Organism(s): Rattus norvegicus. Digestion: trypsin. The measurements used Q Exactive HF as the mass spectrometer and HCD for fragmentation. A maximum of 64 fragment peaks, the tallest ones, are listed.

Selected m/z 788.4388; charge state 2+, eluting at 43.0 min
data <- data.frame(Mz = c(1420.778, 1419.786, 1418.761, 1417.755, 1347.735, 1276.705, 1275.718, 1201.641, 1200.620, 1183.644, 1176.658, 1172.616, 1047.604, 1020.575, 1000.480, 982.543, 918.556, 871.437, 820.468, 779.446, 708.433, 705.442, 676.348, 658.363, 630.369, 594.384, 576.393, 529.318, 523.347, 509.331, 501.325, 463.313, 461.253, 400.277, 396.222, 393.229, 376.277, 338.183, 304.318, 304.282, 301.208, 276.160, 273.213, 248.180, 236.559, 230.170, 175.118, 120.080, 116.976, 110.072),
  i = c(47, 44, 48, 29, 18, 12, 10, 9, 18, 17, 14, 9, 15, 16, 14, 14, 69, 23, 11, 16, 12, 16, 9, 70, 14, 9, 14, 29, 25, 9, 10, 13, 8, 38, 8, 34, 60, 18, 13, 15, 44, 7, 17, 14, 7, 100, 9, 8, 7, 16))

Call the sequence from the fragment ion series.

Precursor at m/z 788.4388 and 2+, hence neutral mass 1574.863 Da.

From a start of water plus a proton (19.018), the y ions read from the C-terminal end:
y1 376.277: +357.259 = K(+229.16)
y2 463.313: +87.036 = S
y3 576.393: +113.080 = L/I
y4 705.442: +129.049 = E
y5 820.468: +115.026 = D
y7 1020.575: +200.107 = a gap consistent with L/I + S, or T + V
y8 1183.644: +163.069 = Y
The last y ion falls 392.23 short of MH+, which corresponds to Y with the terminal +229.16

From the N-terminus, the b series, with one proton (1.007) as its origin:
b1 393.229: +392.222 = Y with the terminal +229.16
b 871.437: +478.208 = a gap that this step does not resolve
b 1000.480: +129.043 = E
The gap from the last b ion to the whole peptide (MH+, less water) is 557.38, which corresponds to a gap that this step does not resolve

Together the steps give (tmt)-YY{200.107}DELSK(tmt), with each open stretch written as its mass. Mass does not tell L from I, so L stands for either.

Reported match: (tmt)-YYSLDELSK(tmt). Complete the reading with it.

200.107: SL, 200.116 by calculation
Total: 1574.860 Da calculated, 1574.863 Da from the precursor.

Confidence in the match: very strong, 99%
Peaks accounted for:
| m/z | ion |
|---|---|
| 376.28 | y1 |
| 463.31 | y2 |
| 576.39 | y3 |
| 705.44 | y4 |
| 820.47 | y5 |
| 1020.58 | y7 |
| 1183.64 | y8 |
| 393.23 | b1 |
| 871.44 | b5 |
| 1000.48 | b6 |
| 1200.62 | b8 |
| 779.45 | precursor-H2O^2+ |
| 230.17 | tag ion |
Likely co-fragmented peptide: (tmt)-AVEEPLNAFK(tmt)/2 at m/z 788.46, with b2 400.28, y2 523.35, b3 529.32, y3 594.38, b4 658.36, b7 982.54, y7 1047.60, y9 1275.72